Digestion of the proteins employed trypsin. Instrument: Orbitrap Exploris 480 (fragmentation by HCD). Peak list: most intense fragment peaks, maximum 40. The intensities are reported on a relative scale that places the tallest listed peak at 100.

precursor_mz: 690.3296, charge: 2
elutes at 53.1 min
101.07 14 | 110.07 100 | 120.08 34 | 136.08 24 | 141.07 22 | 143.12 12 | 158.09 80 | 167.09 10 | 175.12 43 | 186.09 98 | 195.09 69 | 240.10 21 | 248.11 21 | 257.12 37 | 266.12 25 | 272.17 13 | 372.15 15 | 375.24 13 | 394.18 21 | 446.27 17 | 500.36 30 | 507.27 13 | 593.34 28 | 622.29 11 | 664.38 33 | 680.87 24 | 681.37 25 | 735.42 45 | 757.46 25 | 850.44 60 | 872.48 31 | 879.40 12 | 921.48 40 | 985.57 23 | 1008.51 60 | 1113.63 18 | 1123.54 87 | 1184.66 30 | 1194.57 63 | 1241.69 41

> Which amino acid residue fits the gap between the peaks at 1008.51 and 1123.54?
The gap equals 115.03 and corresponds to aspartate (D), which has a residue mass of 115.03.

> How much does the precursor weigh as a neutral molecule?
Take the m/z, subtract 1.00728, multiply what remains by 2, and you get 1378.645 Da.

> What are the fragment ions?
175.12 -> y1 | 375.24 -> y3 | 446.27 -> y4 | 593.34 -> y5 | 664.38 -> y6 | 735.42 -> y7 | 850.44 -> y8 | 921.48 -> y9 | 1008.51 -> y10 | 1123.54 -> y11 | 1194.57 -> y12 | 186.09 -> b2 | 257.12 -> b3 | 372.15 -> b4 | 240.10 -> b3-17 | 158.09 -> a2 | 120.08 -> Imm-F

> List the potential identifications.
NAADSADAAFASLR
Certainty: 0.99
Probable co-eluting peptide: HGAQIDAADLVIR (2+), giving 195.09 -> b2 | 266.12 -> b3 | 394.18 -> b4 | 500.36 -> y4 | 507.27 -> b5 | 622.29 -> b6 | 757.46 -> y7 | 872.48 -> y8 | 879.40 -> b9 | 985.57 -> y9 | 1113.63 -> y10 | 1184.66 -> y11 | 1241.69 -> y12